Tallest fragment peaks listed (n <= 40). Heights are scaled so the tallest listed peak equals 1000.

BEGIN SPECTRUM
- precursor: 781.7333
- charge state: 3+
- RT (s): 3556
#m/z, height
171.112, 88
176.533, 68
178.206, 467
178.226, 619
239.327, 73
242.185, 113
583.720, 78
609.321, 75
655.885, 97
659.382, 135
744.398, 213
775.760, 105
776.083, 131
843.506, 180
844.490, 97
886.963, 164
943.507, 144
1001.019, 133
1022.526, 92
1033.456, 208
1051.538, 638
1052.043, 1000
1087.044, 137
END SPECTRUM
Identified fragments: 659.38 y5 | 843.51 y7 | 655.89 y11²⁺ | 1022.53 y17²⁺ | 1087.04 y18²⁺ | 171.11 b2 | 1033.46 b9
Match: AVEEEDKMTPEQLAIK[GG]NVGK
Confidence: fairly confident
Alternative assignments: AVEEEDKMTPEQLAIKNVGK[GG] [doubtful]
Same sequence; the site is what is uncertain.
Molecular formula: C99H167N27O36S | Explained intensity: 19% | Bonds covered: 5 of 19 | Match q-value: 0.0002 | Protein: 26S proteasome non-ATPase regulatory subunit 14 (PSMD14, O00487) | Location: 258-277 | Species: Homo sapiens | Order not shown by the fragments: A1-V2, E4-T9, P10-L13, A14-I15, K16-K20

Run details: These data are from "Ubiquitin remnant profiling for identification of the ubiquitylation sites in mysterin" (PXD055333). Species sampled: Homo sapiens. Sample details: strain: HEK293T; material: cells; genotype: mysterin RING finger mutant (H4014N) overexpression; extract: K-ε-GG ubiquitin remnant peptide enrichment. Digest: trypsin. MS/MS on Orbitrap Fusion Lumos, fragmentation by HCD.